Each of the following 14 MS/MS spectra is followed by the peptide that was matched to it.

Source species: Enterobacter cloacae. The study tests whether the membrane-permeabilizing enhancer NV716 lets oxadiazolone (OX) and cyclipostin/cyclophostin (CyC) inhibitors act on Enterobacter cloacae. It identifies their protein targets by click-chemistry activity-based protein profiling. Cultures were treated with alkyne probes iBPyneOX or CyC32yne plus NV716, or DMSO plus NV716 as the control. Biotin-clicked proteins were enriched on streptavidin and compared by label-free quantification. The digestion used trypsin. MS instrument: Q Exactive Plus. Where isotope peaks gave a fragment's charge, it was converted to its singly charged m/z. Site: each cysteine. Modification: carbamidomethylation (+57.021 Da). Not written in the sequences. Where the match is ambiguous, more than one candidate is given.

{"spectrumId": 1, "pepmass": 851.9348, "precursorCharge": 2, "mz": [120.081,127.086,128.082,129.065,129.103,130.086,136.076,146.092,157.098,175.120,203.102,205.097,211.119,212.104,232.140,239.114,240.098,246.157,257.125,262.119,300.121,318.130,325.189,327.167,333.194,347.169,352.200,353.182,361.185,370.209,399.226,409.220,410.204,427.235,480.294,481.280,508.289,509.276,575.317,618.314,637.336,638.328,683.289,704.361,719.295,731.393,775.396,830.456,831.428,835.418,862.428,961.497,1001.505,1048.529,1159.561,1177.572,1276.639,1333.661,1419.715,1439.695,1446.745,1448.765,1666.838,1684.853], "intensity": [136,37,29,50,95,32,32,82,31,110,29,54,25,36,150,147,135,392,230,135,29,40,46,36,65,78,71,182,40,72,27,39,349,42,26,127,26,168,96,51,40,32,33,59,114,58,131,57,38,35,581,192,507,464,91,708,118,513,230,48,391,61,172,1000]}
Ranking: {"QQLGVESVSAETLDAR": "almost certain, 99%"}
Modifications: none | Formula: C70H119N21O28 | Theoretical neutral mass: 1701.8533 Da | Intensity explained: 60%
Assignments: 129.10 = internal GV-CO, 157.10 = internal GV, 175.12 = y1, 239.11 = b2-H2O, 240.10 = b2-NH3, 246.16 = y2, 257.13 = b2, 352.20 = b3-H2O, 353.18 = b3-NH3, 361.19 = y3, 370.21 = b3, 399.23 = internal LGVE, 409.22 = b4-H2O, 410.20 = b4-NH3, 427.24 = b4, 508.29 = b5-H2O, 509.28 = b5-NH3, 575.32 = y5, 637.34 = b6-H2O, 704.36 = y6, 775.40 = y7, 862.43 = y8, 961.50 = y9, 1048.53 = y10, 1159.56 = y11-H2O, 1177.57 = y11, 1276.64 = y12, 1333.66 = y13, 1439.70 = b14-H2O, 1446.75 = y14

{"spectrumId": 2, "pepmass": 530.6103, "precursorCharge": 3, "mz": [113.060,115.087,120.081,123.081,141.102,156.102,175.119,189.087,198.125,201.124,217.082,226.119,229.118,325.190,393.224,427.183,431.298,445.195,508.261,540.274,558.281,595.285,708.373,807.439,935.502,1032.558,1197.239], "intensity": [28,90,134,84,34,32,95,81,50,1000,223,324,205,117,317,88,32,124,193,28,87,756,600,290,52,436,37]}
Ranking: {"DISELPQVISDAFR": "almost certain, 99%"}
Modifications: none | Formula: C70H112N18O24 | Theoretical neutral mass: 1588.8097 Da | Intensity explained: 94%
Assignments: 120.08 = imm. F, 175.12 = y1, 189.09 = internal SE-CO, 198.13 = internal PQ-CO, 201.12 = a2, 217.08 = internal SE, 226.12 = internal PQ, 229.12 = b2, 325.19 = internal PQV, 393.22 = y3, 427.18 = b4-H2O, 445.20 = b4, 508.26 = y4, 540.27 = b5-H2O, 558.28 = b5, 595.29 = y5, 708.37 = y6, 807.44 = y7, 935.50 = y8, 1032.56 = y9

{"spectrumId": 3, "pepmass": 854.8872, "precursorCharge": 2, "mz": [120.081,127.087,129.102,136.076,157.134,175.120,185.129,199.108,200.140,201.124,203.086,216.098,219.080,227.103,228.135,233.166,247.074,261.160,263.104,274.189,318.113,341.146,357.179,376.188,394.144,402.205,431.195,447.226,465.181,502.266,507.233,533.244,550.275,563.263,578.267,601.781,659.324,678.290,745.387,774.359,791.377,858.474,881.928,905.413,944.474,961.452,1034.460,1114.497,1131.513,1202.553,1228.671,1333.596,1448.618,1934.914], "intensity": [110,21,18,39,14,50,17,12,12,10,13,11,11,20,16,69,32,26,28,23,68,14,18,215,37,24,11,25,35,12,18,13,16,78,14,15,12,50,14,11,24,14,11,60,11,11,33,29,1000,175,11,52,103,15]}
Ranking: {"LFDMAPENIDCEVR": "almost certain, 99%"}
Modifications: only the fixed ones | Formula: C72H113N19O25S2 | Theoretical neutral mass: 1707.7596 Da | Intensity explained: 88%
Assignments: 120.08 = imm. F, 175.12 = y1, 199.11 = internal PE-CO, 200.14 = internal NI-CO, 203.09 = internal MA, 219.08 = internal DM-CO, 227.10 = internal PE, 228.14 = internal NI, 233.17 = a2, 247.07 = internal DM, 261.16 = b2, 263.10 = internal FD, 274.19 = y2, 318.11 = internal DMA, 341.15 = internal PEN, 357.18 = internal ENI, 376.19 = b3, 394.14 = internal FDM, 465.18 = internal FDMA, 507.23 = b4, 550.28 = a5, 563.26 = y4, 578.27 = b5, 601.78 = y10++, 678.29 = y5, 791.38 = y6, 905.41 = y7, 1034.46 = y8, 1114.50 = y9-NH3, 1131.51 = y9, 1202.55 = y10, 1333.60 = y11, 1448.62 = y12

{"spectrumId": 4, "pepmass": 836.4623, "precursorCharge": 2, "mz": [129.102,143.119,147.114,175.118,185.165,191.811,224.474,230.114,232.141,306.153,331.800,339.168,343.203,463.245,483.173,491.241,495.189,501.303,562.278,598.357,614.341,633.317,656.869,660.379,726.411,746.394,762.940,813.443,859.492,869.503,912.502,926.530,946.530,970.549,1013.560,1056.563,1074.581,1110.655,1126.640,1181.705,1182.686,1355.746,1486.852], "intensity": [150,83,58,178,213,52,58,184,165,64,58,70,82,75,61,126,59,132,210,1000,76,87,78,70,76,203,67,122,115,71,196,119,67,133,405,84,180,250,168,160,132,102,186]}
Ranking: {"GGAPAHAALLSQPPGSLK": "almost certain, 99%"}
Modifications: none | Formula: C74H122N22O22 | Theoretical neutral mass: 1670.9104 Da | Intensity explained: 56%
Assignments: 129.10 = y1-H2O, 147.11 = y1, 339.17 = internal PPGS, 463.25 = a6, 491.24 = b6, 501.30 = y5, 562.28 = b7, 598.36 = y6, 633.32 = b8, 726.41 = y7, 746.39 = b9, 813.44 = y8, 859.49 = b10, 926.53 = y9, 946.53 = b11, 1056.56 = b12-H2O, 1074.58 = b12, 1110.66 = y11, 1181.71 = y12, 1486.85 = y15

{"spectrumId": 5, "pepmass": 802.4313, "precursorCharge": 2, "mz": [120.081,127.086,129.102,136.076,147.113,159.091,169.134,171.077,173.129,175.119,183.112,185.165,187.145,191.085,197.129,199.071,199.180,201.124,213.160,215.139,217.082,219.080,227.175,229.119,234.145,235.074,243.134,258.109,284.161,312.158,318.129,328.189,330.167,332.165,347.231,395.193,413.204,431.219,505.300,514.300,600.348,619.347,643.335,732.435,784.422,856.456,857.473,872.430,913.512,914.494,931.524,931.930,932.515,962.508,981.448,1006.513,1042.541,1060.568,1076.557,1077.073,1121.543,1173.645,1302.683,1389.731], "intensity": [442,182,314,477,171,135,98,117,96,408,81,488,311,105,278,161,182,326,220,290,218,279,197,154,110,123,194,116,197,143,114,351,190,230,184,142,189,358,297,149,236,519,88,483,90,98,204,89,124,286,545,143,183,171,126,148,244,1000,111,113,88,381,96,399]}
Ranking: {"LTSELEQAINGTLSK": "almost certain, 99%"}
Modifications: none | Formula: C68H118N18O26 | Theoretical neutral mass: 1602.8465 Da | Intensity explained: 58%
Assignments: 129.10 = y1-H2O, 147.11 = y1, 173.13 = internal LS-CO, 183.11 = internal LS-H2O, 187.15 = a2, 197.13 = b2-H2O, 199.07 = internal SE-H2O, 201.12 = internal LS, 215.14 = b2, 217.08 = internal SE, 234.15 = y2, 243.13 = internal EL, 258.11 = internal EQ, 284.16 = b3-H2O, 312.16 = internal SEL-H2O, 318.13 = internal TSE, 330.17 = internal SEL, 347.23 = y3, 413.20 = b4-H2O, 431.22 = b4, 505.30 = y5, 619.35 = y6, 643.34 = y12-NH3++, 732.44 = y7, 872.43 = b8, 913.51 = y9-H2O, 914.49 = y9-NH3, 931.52 = y9, 1042.54 = y10-H2O, 1060.57 = y10, 1173.65 = y11, 1302.68 = y12, 1389.73 = y13

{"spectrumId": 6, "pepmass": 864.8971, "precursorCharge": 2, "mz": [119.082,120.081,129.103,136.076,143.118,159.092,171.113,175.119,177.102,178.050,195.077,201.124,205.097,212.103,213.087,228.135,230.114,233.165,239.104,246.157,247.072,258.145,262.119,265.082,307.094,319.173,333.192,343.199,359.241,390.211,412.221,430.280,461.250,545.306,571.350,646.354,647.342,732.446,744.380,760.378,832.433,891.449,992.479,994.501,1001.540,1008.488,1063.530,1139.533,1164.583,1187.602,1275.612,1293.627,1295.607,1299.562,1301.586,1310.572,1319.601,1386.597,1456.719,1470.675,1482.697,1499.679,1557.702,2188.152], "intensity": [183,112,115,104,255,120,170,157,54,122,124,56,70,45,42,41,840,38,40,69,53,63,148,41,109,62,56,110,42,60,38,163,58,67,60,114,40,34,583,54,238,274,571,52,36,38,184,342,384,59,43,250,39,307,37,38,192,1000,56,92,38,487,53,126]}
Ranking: {"TQISCFCWTDAIAR": "almost certain, 99%"}
Modifications: only the fixed ones | Formula: C74H113N21O23S2 | Theoretical neutral mass: 1727.7760 Da | Intensity explained: 45%
Assignments: 120.08 = imm. F, 159.09 = imm. W, 175.12 = y1, 201.12 = internal IS, 212.10 = b2-H2O, 213.09 = b2-NH3, 230.11 = b2, 246.16 = y2, 343.20 = b3, 359.24 = y3, 412.22 = b4-H2O, 430.28 = y4, 545.31 = y5, 646.35 = y6, 832.43 = y7, 1139.53 = y9, 1299.56 = y10, 1386.60 = y11, 1499.68 = y12

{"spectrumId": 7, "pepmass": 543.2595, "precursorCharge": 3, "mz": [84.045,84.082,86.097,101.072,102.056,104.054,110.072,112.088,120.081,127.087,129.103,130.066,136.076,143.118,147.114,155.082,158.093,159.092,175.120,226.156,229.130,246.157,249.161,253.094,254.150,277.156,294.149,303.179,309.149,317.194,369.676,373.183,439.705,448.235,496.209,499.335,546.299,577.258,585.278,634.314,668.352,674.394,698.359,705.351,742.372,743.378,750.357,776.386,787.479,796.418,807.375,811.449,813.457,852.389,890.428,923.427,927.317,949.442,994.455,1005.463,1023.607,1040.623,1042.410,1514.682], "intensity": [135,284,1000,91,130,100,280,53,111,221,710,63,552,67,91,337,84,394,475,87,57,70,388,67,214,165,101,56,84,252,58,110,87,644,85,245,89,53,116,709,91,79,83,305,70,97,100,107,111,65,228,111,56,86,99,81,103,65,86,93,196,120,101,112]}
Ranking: {"LKEDHDNAAWMAAR": "almost certain, 99%"}
Modifications: none | Formula: C69H106N22O22S | Theoretical neutral mass: 1626.7573 Da | Intensity explained: 51%
Assignments: 84.05 = imm. E-H2O, 84.08 = imm. K-NH3, 86.10 = imm. L/I, 102.06 = imm. E, 104.05 = imm. M, 110.07 = imm. H, 112.09 = imm. R-NH3, 158.09 = y1-NH3, 159.09 = imm. W, 175.12 = y1, 229.13 = y2-NH3, 246.16 = y2, 253.09 = internal DH, 309.15 = y5-NH3++, 317.19 = y3, 369.68 = b6++, 448.24 = y4, 634.31 = y5, 705.35 = y6, 776.39 = y7, 852.39 = b7, 890.43 = y8, 923.43 = b8, 994.46 = b9, 1005.46 = y9, 1514.68 = y13

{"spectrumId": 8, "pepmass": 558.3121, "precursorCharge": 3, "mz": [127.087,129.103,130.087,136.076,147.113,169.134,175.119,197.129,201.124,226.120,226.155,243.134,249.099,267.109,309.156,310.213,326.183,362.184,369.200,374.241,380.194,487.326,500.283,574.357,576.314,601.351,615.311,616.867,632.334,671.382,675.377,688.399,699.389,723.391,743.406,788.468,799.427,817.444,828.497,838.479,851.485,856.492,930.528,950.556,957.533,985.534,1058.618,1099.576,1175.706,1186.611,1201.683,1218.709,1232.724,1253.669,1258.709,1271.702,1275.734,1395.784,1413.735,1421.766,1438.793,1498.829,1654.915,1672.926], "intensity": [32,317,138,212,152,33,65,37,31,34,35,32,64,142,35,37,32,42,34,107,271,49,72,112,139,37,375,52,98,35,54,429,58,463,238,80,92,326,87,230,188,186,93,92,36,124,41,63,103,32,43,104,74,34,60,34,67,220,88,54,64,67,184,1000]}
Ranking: {"TRELDKLENSLGGIK": "almost certain, 99%"}
Modifications: none | Formula: C71H125N21O25 | Theoretical neutral mass: 1671.9155 Da | Intensity explained: 56%
Assignments: 129.10 = y1-H2O, 130.09 = y1-NH3, 147.11 = y1, 374.24 = y4, 487.33 = y5, 500.28 = b4, 574.36 = y6, 615.31 = b5, 688.40 = y7, 699.39 = y13-H2O++, 743.41 = b6, 799.43 = y8-H2O, 817.44 = y8, 828.50 = a7, 838.48 = b7-H2O, 856.49 = b7, 930.53 = y9, 957.53 = a8, 985.53 = b8, 1058.62 = y10, 1099.58 = b9, 1186.61 = b10, 1413.74 = b13, 1672.93 = prec

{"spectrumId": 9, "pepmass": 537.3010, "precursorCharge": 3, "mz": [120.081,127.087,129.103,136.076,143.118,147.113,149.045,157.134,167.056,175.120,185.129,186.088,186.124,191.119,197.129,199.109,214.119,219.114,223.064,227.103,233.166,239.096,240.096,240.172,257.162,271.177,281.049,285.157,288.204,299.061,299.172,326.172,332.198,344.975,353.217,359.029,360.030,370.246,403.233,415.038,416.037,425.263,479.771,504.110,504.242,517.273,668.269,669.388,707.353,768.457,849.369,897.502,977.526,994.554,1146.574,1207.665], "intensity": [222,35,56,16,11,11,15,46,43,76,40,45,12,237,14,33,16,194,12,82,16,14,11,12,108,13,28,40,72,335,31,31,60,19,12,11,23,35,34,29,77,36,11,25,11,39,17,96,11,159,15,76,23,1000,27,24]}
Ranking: {"AFLAGGVPEVMLHLR": "almost certain, 99%"}
Modifications: none | Formula: C74H120N20O18S | Theoretical neutral mass: 1608.8810 Da | Intensity explained: 72%
Assignments: 120.08 = imm. F, 157.13 = internal LA-CO, 175.12 = y1, 185.13 = internal LA, 186.09 = internal AGG, 191.12 = a2, 197.13 = internal VP, 199.11 = internal PE-CO, 214.12 = internal GGV, 219.11 = b2, 227.10 = internal PE, 271.18 = y2-NH3, 285.16 = internal AGGV, 288.20 = y2, 299.17 = internal LAGG, 326.17 = internal VPE, 332.20 = b3, 403.23 = b4, 425.26 = y3, 517.27 = b6, 669.39 = y5, 707.35 = internal PEVMLH, 768.46 = y6, 897.50 = y7, 977.53 = y8-NH3, 994.55 = y8, 1207.67 = y11

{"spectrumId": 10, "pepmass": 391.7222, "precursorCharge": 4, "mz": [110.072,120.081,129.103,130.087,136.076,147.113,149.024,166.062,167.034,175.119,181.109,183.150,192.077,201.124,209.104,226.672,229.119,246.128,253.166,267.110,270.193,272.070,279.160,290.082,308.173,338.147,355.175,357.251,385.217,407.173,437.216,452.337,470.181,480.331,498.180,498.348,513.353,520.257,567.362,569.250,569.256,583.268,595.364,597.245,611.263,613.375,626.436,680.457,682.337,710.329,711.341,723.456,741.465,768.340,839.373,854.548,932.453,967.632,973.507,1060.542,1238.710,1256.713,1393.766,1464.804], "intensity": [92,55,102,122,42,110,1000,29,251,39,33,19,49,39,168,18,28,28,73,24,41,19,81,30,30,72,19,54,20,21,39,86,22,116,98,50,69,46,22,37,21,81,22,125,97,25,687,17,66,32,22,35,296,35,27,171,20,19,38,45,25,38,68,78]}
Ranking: {"VAHECILDIRPLK": "almost certain, 99%"}
Modifications: only the fixed ones | Formula: C69H118N20O19S | Theoretical neutral mass: 1562.8603 Da | Intensity explained: 48%
Assignments: 110.07 = imm. H, 129.10 = y1-H2O, 130.09 = y1-NH3, 147.11 = y1, 308.17 = b3, 338.15 = internal AHE, 357.25 = y3, 385.22 = internal DIR, 437.22 = b4, 480.33 = internal IRPL, 498.18 = internal AHEC, 513.35 = y4, 569.25 = a5, 597.25 = b5, 626.44 = y5, 682.34 = a6, 710.33 = b6, 723.46 = y6-H2O, 741.47 = y6, 854.55 = y7, 967.63 = y8, 1256.71 = y10, 1393.77 = y11, 1464.80 = y12

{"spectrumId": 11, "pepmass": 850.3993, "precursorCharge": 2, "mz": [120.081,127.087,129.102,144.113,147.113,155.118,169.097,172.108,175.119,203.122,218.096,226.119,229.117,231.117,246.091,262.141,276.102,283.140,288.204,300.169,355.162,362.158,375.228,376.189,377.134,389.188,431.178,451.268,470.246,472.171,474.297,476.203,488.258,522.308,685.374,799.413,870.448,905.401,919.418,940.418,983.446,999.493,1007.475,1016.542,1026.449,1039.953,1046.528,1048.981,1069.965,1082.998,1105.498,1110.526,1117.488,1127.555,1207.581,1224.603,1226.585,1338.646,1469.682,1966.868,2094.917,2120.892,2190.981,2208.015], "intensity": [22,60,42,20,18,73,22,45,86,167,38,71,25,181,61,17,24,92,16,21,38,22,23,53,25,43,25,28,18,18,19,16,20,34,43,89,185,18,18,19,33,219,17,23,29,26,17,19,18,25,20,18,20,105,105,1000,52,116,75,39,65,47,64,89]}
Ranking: {"VMMNPQEANYAYLR": "almost certain, 99%"}
Modifications: none | Formula: C74H114N20O22S2 | Theoretical neutral mass: 1698.7858 Da | Intensity explained: 67%
Assignments: 175.12 = y1, 203.12 = a2, 218.10 = internal MN-CO, 226.12 = internal PQ, 231.12 = b2, 246.09 = internal MN, 288.20 = y2, 355.16 = internal PQE, 362.16 = b3, 377.13 = internal MMN, 451.27 = y3, 476.20 = b4, 522.31 = y4, 685.37 = y5, 799.41 = y6, 870.45 = y7, 999.49 = y8, 1110.53 = y9-NH3, 1127.56 = y9, 1207.58 = y10-NH3, 1224.60 = y10, 1338.65 = y11, 1469.68 = y12

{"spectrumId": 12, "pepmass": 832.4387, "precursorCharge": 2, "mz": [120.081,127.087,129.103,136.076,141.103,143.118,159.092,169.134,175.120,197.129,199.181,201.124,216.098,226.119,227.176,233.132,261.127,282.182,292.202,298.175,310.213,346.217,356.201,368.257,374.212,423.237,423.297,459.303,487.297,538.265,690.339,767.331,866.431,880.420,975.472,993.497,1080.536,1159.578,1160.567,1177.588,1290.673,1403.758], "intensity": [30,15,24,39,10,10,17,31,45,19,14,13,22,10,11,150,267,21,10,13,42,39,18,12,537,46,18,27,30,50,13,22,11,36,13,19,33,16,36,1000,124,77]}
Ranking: {"M(ox)ILIPSLINDDFTR": "almost certain, 99%"}
Modifications: oxidation on M1 | Formula: C74H122N18O23S | Theoretical neutral mass: 1662.8651 Da | Intensity explained: 91%
Assignments: 120.08 = imm. F, 175.12 = y1, 197.13 = b2-CH4SO, 199.18 = internal IL-CO, 201.12 = internal SL, 227.18 = internal IL, 233.13 = a2, 261.13 = b2, 298.18 = internal IPS, 310.21 = b3-CH4SO, 346.22 = a3, 356.20 = b3-H2O, 374.21 = b3, 423.24 = y3, 423.30 = b4-CH4SO, 459.30 = a4, 487.30 = b4, 538.27 = y4, 767.33 = y6, 880.42 = y7, 993.50 = y8, 1080.54 = y9, 1159.58 = y10-H2O, 1160.57 = y10-NH3, 1177.59 = y10, 1290.67 = y11, 1403.76 = y12

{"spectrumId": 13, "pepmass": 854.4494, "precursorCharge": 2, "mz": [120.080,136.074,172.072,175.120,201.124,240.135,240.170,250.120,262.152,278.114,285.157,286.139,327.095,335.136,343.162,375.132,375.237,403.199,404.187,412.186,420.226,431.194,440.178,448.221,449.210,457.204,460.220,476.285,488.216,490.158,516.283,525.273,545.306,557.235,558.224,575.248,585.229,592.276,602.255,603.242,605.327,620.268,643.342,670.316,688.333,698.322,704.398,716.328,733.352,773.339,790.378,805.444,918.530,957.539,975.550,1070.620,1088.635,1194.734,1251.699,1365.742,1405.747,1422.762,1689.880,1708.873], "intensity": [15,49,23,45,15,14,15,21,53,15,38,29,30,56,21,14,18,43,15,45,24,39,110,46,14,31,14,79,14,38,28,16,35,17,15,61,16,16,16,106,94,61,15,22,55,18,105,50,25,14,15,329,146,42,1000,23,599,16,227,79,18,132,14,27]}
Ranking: {"GDIGNYLGLTVETISR": "almost certain, 99%"}
Modifications: none | Formula: C74H122N20O26 | Theoretical neutral mass: 1706.8839 Da | Intensity explained: 84%
Assignments: 136.07 = imm. Y, 172.07 = internal GN, 175.12 = y1, 201.12 = internal TV, 250.12 = internal NY-CO, 262.15 = y2, 278.11 = internal NY, 285.16 = internal IGN, 286.14 = b3, 335.14 = internal GNY, 343.16 = b4, 375.24 = y3, 440.18 = b5-NH3, 448.22 = internal IGNY, 457.20 = b5, 476.29 = y4, 592.28 = a6, 602.26 = b6-H2O, 603.24 = b6-NH3, 605.33 = y5, 620.27 = b6, 704.40 = y6, 716.33 = b7-NH3, 733.35 = b7, 790.38 = b8, 805.44 = y7, 918.53 = y8, 957.54 = y9-H2O, 975.55 = y9, 1070.62 = y10-H2O, 1088.64 = y10, 1251.70 = y11, 1365.74 = y12, 1405.75 = y13-NH3, 1422.76 = y13

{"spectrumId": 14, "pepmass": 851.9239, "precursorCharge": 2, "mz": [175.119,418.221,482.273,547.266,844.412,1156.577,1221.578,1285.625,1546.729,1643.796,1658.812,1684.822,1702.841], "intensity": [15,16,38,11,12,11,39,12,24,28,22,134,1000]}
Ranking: {"RPIDTLTETEEGWR": "highly likely, 90%"}
Modifications: none | Formula: C73H115N21O26 | Theoretical neutral mass: 1701.8322 Da | Intensity explained: 86%
Assignments: 175.12 = y1, 418.22 = y3, 482.27 = b4, 547.27 = y4, 1156.58 = b10, 1221.58 = y10, 1285.63 = b11, 1546.73 = y13, 1702.84 = prec